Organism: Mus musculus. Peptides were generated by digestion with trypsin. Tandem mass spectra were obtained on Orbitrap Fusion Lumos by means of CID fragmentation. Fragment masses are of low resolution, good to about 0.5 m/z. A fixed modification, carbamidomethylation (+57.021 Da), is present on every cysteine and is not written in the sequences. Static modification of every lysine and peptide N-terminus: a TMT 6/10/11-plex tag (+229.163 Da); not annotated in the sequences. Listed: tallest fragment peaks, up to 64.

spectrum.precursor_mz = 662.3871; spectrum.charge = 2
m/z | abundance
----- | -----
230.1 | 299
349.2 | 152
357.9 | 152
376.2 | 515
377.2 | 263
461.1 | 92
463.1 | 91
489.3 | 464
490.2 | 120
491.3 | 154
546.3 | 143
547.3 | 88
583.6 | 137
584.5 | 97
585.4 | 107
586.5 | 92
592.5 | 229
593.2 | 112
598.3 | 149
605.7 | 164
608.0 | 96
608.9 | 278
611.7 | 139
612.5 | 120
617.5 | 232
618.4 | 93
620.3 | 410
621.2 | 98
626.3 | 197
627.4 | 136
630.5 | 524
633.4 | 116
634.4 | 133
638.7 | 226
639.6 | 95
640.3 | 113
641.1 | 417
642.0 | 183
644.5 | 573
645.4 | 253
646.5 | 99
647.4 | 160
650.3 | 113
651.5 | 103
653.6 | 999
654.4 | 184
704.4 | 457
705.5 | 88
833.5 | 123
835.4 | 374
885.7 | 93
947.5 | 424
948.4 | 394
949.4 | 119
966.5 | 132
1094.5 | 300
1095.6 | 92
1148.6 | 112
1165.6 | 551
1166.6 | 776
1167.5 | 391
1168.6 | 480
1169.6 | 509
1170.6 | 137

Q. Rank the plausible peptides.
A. FNESQIK - 0.99

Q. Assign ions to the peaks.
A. a1 at 349.2 | y1 at 376.2 | b1 at 377.2 | y2 at 489.3 | y2 13C at 490.2 | b2 at 491.3 | y3 at 617.5 | y3 13C at 618.4 | b3 at 620.3 | b3 13C at 621.2 | precursor-H2O(2+) at 653.6 | y4 at 704.4 | y4 13C at 705.5 | y5 at 833.5 | b5 at 835.4 | y6 at 947.5

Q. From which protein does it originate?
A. Rho GTPase-activating protein 5 (Arhgap5, P97393), residues 741 to 747.

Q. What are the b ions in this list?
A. b1, b2, b3 and b5.

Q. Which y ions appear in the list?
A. y1, y2, y3, y4, y5 and y6.

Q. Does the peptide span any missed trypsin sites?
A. There are none.